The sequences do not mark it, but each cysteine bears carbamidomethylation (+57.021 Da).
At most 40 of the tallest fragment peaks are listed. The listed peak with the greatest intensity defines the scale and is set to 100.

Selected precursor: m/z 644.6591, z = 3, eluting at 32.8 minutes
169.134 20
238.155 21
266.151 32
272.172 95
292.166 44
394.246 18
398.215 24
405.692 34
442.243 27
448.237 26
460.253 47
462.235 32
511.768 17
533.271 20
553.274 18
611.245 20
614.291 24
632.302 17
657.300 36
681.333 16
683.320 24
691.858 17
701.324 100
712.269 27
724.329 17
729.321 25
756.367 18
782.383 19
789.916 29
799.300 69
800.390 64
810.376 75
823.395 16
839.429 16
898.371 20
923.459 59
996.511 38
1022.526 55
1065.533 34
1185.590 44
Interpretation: LRQGEESKINAMDTSPR
Confidence in the match: low, 60%
Alternative assignments: anything else - low, 40%
Ion assignments: 272.172 y2; 800.390 b7; 460.253 y4; 442.243 y4-H2O; 782.383 b7-H2O

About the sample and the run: Organism of origin: Mus musculus. Sample conditions: strain: C57; material: sensorimotor cortex homogenate; treatment: monomeric alpha-synuclein (control); time: 3 months post-injection; extract: phosphopeptide enrichment (PolyMAC). For digestion, trypsin was used. MS/MS on Orbitrap Fusion Lumos, fragmentation by HCD.